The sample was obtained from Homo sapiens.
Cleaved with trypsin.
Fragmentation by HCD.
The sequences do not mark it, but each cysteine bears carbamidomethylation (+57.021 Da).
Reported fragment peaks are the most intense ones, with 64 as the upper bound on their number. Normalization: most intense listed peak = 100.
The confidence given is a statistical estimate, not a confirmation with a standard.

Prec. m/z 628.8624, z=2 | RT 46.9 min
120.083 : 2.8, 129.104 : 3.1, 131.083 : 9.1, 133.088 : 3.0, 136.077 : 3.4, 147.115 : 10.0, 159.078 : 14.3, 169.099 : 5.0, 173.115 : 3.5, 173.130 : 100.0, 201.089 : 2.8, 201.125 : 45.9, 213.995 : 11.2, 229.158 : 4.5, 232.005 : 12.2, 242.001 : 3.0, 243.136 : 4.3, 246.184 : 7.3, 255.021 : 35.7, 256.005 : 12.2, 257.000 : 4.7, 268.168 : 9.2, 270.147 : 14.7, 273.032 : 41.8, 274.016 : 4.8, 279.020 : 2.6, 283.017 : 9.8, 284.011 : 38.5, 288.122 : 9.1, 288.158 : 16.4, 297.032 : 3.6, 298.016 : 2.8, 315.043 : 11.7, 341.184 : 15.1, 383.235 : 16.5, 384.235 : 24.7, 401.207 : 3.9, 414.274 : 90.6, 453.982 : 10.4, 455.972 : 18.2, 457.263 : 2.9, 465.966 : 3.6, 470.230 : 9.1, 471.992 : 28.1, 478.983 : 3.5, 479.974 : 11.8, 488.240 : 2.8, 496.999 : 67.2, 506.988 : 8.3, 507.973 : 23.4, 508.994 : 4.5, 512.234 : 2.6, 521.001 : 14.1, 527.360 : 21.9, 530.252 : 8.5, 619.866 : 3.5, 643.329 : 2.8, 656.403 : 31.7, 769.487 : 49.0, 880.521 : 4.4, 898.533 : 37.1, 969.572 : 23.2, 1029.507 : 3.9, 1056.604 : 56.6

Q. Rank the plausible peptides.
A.
#1 SLSAELEIPAVK (near certain)

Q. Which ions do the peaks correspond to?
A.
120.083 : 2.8 [?], 129.104 : 3.1 [y1-H2O+], 131.083 : 9.1 [internal SA-CO], 133.088 : 3.0 [?], 136.077 : 3.4 [?], 147.115 : 10.0 [y1+], 159.078 : 14.3 [internal SA], 169.099 : 5.0 [internal PA], 173.115 : 3.5 [?], 173.130 : 100.0 [a2+], 201.089 : 2.8 [internal AE], 201.125 : 45.9 [b2+], 213.995 : 11.2 [?], 229.158 : 4.5 [y2-NH3+], 232.005 : 12.2 [?], 242.001 : 3.0 [?], 243.136 : 4.3 [internal EL], 246.184 : 7.3 [y2+], 255.021 : 35.7 [?], 256.005 : 12.2 [?], 257.000 : 4.7 [?], 268.168 : 9.2 [internal PAV], 270.147 : 14.7 [b3-H2O+], 273.032 : 41.8 [?], 274.016 : 4.8 [?], 279.020 : 2.6 [?], 283.017 : 9.8 [?], 284.011 : 38.5 [?], 288.122 : 9.1 [internal SAE], 288.158 : 16.4 [b3+], 297.032 : 3.6 [?], 298.016 : 2.8 [?], 315.043 : 11.7 [?], 341.184 : 15.1 [b4-H2O+], 383.235 : 16.5 [?], 384.235 : 24.7 [?], 401.207 : 3.9 [internal LSAE], 414.274 : 90.6 [y4+], 453.982 : 10.4 [?], 455.972 : 18.2 [?], 457.263 : 2.9 [?], 465.966 : 3.6 [?], 470.230 : 9.1 [b5-H2O+], 471.992 : 28.1 [?], 478.983 : 3.5 [?], 479.974 : 11.8 [?], 488.240 : 2.8 [b5+], 496.999 : 67.2 [?], 506.988 : 8.3 [?], 507.973 : 23.4 [?], 508.994 : 4.5 [?], 512.234 : 2.6 [?], 521.001 : 14.1 [?], 527.360 : 21.9 [y5+], 530.252 : 8.5 [?], 619.866 : 3.5 [?], 643.329 : 2.8 [?], 656.403 : 31.7 [y6+], 769.487 : 49.0 [y7+], 880.521 : 4.4 [y8-H2O+], 898.533 : 37.1 [y8+], 969.572 : 23.2 [y9+], 1029.507 : 3.9 [?], 1056.604 : 56.6 [y10+]

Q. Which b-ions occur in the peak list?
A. b2, b3 and b5.